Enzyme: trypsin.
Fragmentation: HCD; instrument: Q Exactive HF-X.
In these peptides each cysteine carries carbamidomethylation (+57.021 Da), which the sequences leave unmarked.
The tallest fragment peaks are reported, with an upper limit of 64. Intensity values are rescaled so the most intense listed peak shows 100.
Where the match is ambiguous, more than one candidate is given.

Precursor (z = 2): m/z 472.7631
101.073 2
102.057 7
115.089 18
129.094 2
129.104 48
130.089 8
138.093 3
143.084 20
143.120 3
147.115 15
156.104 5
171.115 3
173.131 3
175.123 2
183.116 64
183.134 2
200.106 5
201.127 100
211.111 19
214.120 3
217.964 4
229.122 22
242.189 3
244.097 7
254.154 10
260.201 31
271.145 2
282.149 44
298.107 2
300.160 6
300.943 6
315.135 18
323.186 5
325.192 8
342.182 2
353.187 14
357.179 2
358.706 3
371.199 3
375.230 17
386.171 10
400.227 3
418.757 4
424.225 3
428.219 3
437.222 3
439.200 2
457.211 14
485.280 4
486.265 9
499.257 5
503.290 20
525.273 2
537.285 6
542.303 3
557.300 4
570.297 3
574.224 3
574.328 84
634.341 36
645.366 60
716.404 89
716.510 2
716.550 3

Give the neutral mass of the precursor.
It is 943.512 Da, since (m/z − 1.00728) × 2 gives that value.

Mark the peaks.
a2 = 201.127 | y7 = 716.404 | y5 = 574.328 | y6 = 645.366 | y1-H2O = 129.104 | b3-H2O = 282.149 | y2 = 260.201 | b2 = 229.122 | y4 = 503.290 | int. AA = 143.084 | b2-H2O = 211.111 | int. AA-CO = 115.089 | int. AQD = 315.135 | y3 = 375.230 | y1 = 147.115 | b4-H2O = 353.187 | int. AAQD = 386.171 | y4-NH3 = 486.265 | y1-NH3 = 130.089 | a1 = 102.057 | int. QD = 244.097 | b3 = 300.160 | int. AQ = 200.106 | y6++ = 323.186 | y5-NH3 = 557.300 | y4-H2O = 485.280 | y7++ = 358.706 | b6 = 570.297 | int. AAA = 214.120 | int. AQDI = 428.219 | b5-H2O = 424.225 | b4 = 371.199 | int. VA-CO = 143.120 | y2-H2O = 242.189 | int. VA = 171.115 | a6 = 542.303 | int. AAQ = 271.145 | int. AAAQ = 342.182 | Q immonium = 101.073 | int. QDI = 357.179

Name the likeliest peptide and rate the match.
EVAAAQDIK 99%

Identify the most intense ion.
m/z 201.127 is assigned as a2, that is, the first 2 residues (EV), charge 1+, minus CO.

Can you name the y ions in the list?
y1, y2, y3, y4, y5, y6 and y7.